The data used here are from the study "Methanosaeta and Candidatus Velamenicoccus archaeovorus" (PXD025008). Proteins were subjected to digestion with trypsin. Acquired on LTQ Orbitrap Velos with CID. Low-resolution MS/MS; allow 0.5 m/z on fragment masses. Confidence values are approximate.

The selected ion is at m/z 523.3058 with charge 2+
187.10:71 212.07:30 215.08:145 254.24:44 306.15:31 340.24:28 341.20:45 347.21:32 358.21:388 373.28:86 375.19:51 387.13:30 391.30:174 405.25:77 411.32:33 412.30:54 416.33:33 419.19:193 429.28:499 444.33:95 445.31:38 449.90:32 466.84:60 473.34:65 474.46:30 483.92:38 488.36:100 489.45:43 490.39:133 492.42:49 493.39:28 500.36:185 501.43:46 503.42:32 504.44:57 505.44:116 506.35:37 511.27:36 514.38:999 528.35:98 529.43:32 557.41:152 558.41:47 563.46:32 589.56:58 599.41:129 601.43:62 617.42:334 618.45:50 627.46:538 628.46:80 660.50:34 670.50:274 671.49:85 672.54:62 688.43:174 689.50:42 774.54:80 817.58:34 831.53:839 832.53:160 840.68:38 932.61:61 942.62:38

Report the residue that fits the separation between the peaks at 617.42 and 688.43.
The spacing of 71.01 matches alanine (A), whose residue mass is 71.04.

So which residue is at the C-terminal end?
Lysine (K)

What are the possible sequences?
  LTGFVVAPNK: very strong, 99%

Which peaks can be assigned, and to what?
  358.21 y3
  429.28 y4
  528.35 y5
  627.46 y6
  774.54 y7
  831.53 y8
  416.33 y8(2+)
  932.61 y9
  466.84 y9(2+)
  215.08 b2
  419.19 b4
  617.42 b6
  688.43 b7
  340.24 y3-H2O
  341.20 y3-NH3
  411.32 y4-H2O
  412.30 y4-NH3
  254.24 b3-H2O
  500.36 b5-H2O
  599.41 b6-H2O
  670.50 b7-H2O
  187.10 a2
  391.30 a4
  514.38 precursor-H2O(2+)
  501.43 b5-H2O iso1
  529.43 y5 iso1
  618.45 b6 iso1
  628.46 y6 iso1
  671.49 b7-H2O iso1
  689.50 b7 iso1
  832.53 y8 iso1

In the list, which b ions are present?
b2, b4, b6 and b7.

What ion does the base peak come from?
The signal at m/z 514.38 is annotated precursor-H2O(2+): the whole peptide after loss of water.

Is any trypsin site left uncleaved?
The peptide contains none.

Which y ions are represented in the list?
y3, y4, y5, y6, y7, y8 and y9.